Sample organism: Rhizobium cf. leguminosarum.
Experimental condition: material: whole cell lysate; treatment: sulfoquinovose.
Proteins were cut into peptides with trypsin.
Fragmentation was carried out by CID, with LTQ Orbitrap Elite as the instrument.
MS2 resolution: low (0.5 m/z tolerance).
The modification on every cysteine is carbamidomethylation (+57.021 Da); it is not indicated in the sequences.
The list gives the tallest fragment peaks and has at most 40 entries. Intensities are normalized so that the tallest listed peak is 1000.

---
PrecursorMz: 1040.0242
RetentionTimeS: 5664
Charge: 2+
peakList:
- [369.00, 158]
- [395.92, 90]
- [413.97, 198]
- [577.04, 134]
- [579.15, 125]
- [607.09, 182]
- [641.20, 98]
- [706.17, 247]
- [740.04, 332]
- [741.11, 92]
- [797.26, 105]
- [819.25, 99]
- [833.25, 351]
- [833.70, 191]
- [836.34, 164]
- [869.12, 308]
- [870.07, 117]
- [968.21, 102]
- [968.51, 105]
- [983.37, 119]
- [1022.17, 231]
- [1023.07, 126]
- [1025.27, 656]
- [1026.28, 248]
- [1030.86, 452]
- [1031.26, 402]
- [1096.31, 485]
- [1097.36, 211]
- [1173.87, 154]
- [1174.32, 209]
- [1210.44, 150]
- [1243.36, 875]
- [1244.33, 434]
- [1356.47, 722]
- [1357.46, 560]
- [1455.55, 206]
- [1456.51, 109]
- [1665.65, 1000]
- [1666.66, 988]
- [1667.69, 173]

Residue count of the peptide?
Residues: 20.

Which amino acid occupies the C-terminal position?
Arginine, written R.

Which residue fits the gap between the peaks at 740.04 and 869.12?
Measured gap 129.08 versus residue mass 129.04: a match to glutamate (E).

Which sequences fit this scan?
#1 QEGVPLVIFAGVEYGNGSSR, 0.99

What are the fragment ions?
{"y6": 577.04, "y7": 740.04, "y8": 869.12, "y9": 968.21, "y10": 1025.27, "y11": 1096.31, "y12": 1243.36, "y13": 1356.47, "y14": 1455.55, "y16": 1665.65, "y16²⁺": 833.25, "b4": 413.97, "b8": 836.34, "b9": 983.37, "b12": 1210.44, "b4-H2O": 395.92, "b6-NH3": 607.09, "b7-NH3": 706.17, "b8-NH3": 819.25, "p-H2O²⁺": 1030.86, "y7+i": 741.11, "y8+i": 870.07, "y10+i": 1026.28, "y11+i": 1097.36, "y12+i": 1244.33, "y13+i": 1357.46, "y14+i": 1456.51, "y16+i": 1666.66}

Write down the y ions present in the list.
y6, y7, y8, y9, y10, y11, y12, y13, y14 and y16.

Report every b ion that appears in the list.
b4, b8, b9 and b12.